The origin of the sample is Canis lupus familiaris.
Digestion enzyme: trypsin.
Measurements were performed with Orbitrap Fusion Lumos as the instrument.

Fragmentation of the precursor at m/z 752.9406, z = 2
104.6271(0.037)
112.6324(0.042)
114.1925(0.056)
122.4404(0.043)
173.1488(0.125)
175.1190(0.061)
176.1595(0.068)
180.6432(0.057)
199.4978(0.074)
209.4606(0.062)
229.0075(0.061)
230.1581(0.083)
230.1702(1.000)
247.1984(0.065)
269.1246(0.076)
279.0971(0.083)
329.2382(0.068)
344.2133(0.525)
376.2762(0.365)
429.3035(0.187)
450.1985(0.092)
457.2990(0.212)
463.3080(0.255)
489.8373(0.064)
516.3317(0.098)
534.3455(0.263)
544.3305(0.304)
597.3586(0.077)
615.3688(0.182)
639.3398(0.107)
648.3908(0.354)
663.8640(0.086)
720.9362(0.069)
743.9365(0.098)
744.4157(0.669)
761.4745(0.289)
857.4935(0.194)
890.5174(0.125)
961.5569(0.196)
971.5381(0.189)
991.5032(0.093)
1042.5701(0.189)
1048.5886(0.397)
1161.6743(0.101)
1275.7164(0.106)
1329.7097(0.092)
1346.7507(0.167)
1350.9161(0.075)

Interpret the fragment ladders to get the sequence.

The uncharged mass of the precursor at m/z 752.9406 (2+) is 1503.867 Da.

y series, reading in from the C-terminus, initial value water plus a proton (19.018):
y1 376.2762: +357.2584 = K(+229.16)
y2 463.3080: +87.0318 = S
y3 534.3455: +71.0375 = A
y4 648.3908: +114.0453 = N
y5 761.4745: +113.0837 = L/I
y6 890.5174: +129.0429 = E
y7 961.5569: +71.0395 = A
y8 1048.5886: +87.0317 = S
y9 1161.6743: +113.0857 = L/I
Subtract the last y ion from the whole peptide (MH+): 343.20 = N with the terminal +229.16

Stepping through the b ions from the N-terminus, beginning from a proton (1.007):
b1 344.2133: +343.2060 = N with the terminal +229.16
b2 457.2990: +113.0857 = L/I
b3 544.3305: +87.0315 = S
b4 615.3688: +71.0383 = A
b5 744.4157: +129.0469 = E
b6 857.4935: +113.0778 = L/I
b7 971.5381: +114.0446 = N
b8 1042.5701: +71.0320 = A
Beyond the last b ion, up to the whole peptide (MH+, less water): 444.29 = a gap consistent with K(+229.16) + S

Match: [+229.1629]-NLSAELNASK[+229.1629], calculated mass 1503.866 Da. Note that the steps do not separate L from I.

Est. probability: 0.99
Explained peaks:
376.2762: y1
463.3080: y2
534.3455: y3
648.3908: y4
761.4745: y5
890.5174: y6
961.5569: y7
1048.5886: y8
1161.6743: y9
344.2133: b1
457.2990: b2
544.3305: b3
615.3688: b4
744.4157: b5
857.4935: b6
971.5381: b7
1042.5701: b8
597.3586: b4-18
429.3035: a2
516.3317: a3
743.9365: p-18(2+)
230.1702: intact tag